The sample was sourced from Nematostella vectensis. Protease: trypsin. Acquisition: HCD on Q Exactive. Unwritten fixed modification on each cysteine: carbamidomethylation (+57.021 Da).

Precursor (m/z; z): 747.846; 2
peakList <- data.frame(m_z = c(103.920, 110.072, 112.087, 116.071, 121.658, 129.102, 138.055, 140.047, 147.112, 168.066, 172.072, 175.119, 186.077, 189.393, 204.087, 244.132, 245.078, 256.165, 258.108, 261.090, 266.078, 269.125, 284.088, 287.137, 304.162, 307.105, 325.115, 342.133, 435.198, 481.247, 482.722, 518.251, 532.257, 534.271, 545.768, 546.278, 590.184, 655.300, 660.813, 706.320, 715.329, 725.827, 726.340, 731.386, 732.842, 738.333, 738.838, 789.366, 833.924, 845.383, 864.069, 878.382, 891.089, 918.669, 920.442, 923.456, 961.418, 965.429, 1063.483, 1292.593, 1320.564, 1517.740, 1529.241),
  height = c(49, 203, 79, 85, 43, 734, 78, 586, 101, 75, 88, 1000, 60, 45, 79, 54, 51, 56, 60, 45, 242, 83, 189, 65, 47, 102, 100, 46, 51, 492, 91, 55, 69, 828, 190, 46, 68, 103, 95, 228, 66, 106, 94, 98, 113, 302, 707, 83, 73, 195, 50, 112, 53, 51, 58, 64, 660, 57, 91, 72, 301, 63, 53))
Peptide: SSTEEVRGDVMER, very high
Modifications: none | Monoisotopic mass: 1493.6780 Da | Matched intensity: 50% | Bonds covered: 8 of 12 | Protein match: Eukaryotic translation initiation factor 4E nuclear import factor 1 (NEMVEDRAFT_v1g248360, A7T0K1) | Taxon: Nematostella vectensis | Neutral mass: 1493.677 Da
Annotation: 175.119 -> y1, 304.162 -> y2, 435.198 -> y3, 534.271 -> y4, 706.320 -> y6, 481.247 -> y8++, 545.768 -> y9++, 660.813 -> y11++, 789.366 -> b7, 961.418 -> b9, 1320.564 -> b12, 287.137 -> y2-NH3, 845.383 -> y7-NH3, 258.108 -> b3-H2O, 738.838 -> p-H2O++, 261.090 -> internal ME, 112.087 -> Imm-R-NH3